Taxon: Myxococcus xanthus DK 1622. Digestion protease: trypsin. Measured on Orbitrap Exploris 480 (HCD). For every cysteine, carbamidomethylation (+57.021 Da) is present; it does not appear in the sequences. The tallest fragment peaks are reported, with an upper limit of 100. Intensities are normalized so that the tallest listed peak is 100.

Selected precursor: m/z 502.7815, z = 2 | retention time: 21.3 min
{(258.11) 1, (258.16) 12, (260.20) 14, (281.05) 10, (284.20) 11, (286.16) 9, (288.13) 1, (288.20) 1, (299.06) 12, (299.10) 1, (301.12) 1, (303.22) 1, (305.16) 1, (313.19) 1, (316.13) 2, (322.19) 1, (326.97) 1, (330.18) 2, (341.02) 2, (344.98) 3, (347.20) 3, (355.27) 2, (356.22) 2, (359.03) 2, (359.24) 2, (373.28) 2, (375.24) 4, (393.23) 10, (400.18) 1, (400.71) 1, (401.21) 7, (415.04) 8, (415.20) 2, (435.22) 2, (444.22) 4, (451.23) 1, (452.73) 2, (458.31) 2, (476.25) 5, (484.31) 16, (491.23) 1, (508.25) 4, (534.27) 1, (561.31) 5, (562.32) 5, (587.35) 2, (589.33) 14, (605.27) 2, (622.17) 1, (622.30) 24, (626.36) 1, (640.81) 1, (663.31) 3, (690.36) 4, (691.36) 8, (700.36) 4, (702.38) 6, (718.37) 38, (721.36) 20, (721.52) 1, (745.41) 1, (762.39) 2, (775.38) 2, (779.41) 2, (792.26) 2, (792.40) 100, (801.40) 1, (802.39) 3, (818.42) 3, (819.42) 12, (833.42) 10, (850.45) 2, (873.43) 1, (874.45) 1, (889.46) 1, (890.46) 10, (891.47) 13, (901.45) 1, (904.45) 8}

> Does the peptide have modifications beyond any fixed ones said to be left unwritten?
No reportable modification.

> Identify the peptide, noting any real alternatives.
LVAVNDAFR
Certainty: 99%

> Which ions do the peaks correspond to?
284.20 b3
301.12 internal-NDA
305.16 y2-NH3
322.19 y2
393.23 y3
400.18 internal-AVND
508.25 y4
605.27 y5-NH3
622.30 y5
721.36 y6
775.38 y7-NH3
792.40 y7
891.47 y8

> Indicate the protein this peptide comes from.
histidine kinase (MXAN_6865, Q1CX91), residues 32 to 40.

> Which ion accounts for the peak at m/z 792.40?
m/z 792.40, ion y7, the last 7 residues (AVNDAFR), charge 1+.

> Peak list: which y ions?
y2, y3, y4, y5, y6, y7 and y8.